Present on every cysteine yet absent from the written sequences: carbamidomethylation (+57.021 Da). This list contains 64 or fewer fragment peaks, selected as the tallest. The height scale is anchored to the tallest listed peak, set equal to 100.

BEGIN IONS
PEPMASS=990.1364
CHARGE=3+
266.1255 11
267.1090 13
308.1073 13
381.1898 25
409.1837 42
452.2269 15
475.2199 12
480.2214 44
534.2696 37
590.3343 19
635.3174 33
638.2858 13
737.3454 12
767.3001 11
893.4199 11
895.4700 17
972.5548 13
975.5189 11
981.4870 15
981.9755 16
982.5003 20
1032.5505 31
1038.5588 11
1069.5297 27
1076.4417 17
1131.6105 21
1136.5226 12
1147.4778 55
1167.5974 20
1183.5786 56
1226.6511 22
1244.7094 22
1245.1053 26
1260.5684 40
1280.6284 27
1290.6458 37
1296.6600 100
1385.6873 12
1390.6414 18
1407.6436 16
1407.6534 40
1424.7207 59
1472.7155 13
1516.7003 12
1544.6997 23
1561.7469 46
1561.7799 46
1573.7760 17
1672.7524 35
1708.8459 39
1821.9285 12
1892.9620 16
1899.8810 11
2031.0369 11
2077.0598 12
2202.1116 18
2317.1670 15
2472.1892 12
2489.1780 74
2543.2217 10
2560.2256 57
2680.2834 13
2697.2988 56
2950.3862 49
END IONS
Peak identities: y4 = 534.2696, y5 +T = 635.3174, y7 +FI = 895.4700, y8 +S = 982.5003, y9 +S = 1069.5297, y10 +N = 1183.5786, y11 +L = 1296.6600, y12 +Q = 1424.7207, y13 +H = 1561.7799, y14 +F = 1708.8459, y15 +I = 1821.9285, y16 +A = 1892.9620, y19 +ATH = 2202.1116, y22 +GDD = 2489.1780, y22^2+ = 1245.1053, y23 +A = 2560.2256, y23^2+ = 1280.6284, y24 +H = 2697.2988, b4 = 409.1837, b5 +A = 480.2214, b8 +GDD = 767.3001, b11 +ATH = 1076.4417, b12 +A = 1147.4778, b13 +I = 1260.5684, b14 +F = 1407.6436, b15 +H = 1544.6997, b16 +Q = 1672.7524, b17^2+ +L = 893.4199, b18 +N = 1899.8810, y22-NH3 = 2472.1892, y23-NH3 = 2543.2217, y24-NH3 = 2680.2834, a4 = 381.1898, a5 = 452.2269, a15 = 1516.7003, int HQ = 266.1255, int EH = 267.1090
Assignment: AAEHAGDDATHAIFHQLNSSFITPFDR (0.99)
Molecular formula: C131H190N38O42
Precursor mass error: -0.9 ppm
Bonds covered: 16 of 26
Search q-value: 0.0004
Protein: Pit accessory protein (SRIMR7_16815, A0ABY3Z185)
Position in protein: 50-76

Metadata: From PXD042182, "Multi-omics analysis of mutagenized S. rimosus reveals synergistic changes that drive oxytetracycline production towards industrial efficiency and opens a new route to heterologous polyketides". The biological source of the sample is Streptomyces rimosus subsp. rimosus. Recorded for this sample: material: cells. Peptides were produced with trypsin as the protease. Analysis was carried out on Q Exactive HF. The peak lists were processed by MaxQuant, which moves fragments of known charge to their 1+ m/z.